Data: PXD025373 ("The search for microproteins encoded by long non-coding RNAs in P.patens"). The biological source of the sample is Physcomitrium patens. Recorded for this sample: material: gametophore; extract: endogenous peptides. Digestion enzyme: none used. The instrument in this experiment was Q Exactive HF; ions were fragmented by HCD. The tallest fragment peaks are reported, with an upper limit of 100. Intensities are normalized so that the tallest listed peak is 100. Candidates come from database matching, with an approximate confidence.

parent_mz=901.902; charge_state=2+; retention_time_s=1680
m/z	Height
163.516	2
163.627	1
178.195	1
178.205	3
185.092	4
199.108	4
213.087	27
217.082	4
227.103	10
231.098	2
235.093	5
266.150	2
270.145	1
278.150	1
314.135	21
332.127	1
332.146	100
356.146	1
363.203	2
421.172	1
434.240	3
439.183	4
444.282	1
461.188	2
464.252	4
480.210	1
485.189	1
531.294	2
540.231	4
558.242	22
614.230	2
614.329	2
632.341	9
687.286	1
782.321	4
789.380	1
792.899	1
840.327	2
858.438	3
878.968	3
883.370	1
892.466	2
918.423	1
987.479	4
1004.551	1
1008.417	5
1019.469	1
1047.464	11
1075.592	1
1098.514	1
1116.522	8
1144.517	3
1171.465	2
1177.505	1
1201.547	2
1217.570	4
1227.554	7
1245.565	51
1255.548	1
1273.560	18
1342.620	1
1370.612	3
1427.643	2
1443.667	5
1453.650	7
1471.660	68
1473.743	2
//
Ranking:
- TPPPAPAPEEEEPEPDT, 0.99
Mods: none
Calculated monoisotopic mass: 1801.7894 Da
Bonds covered: 10 of 16
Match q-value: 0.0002
Precursor neutral mass: 1801.789 Da
Residues the ladder does not order: T1-P2, P3-A5, P6-A7, P8-E9, D16-T17
Peak labels: 185.092 [PD-CO internal], 199.108 [b_2], 213.087 [PD internal], 217.082 [y_2-H2O], 227.103 [PE internal], 235.093 [y_2], 266.150 [PPA internal], 278.150 [b_3-H2O], 314.135 [y_3-H2O], 332.146 [y_3], 356.146 [PEE internal], 363.203 [PPPA internal], 434.240 [PPAPA internal], 439.183 [PEPD internal], 461.188 [y_4], 464.252 [b_5], 485.189 [PEEE internal], 531.294 [PPPAPA internal], 540.231 [y_5-H2O], 558.242 [y_5], 614.230 [PEEEE internal], 614.329 [b_7-H2O], 632.341 [b_7], 687.286 [y_6], 858.438 [b_9], 987.479 [b_10], 1098.514 [b_11-H2O], 1116.522 [b_11], 1171.465 [y_10], 1217.570 [a_12], 1227.554 [b_12-H2O], 1245.565 [b_12], 1342.620 [b_13], 1443.667 [a_14], 1453.650 [b_14-H2O], 1471.660 [b_14]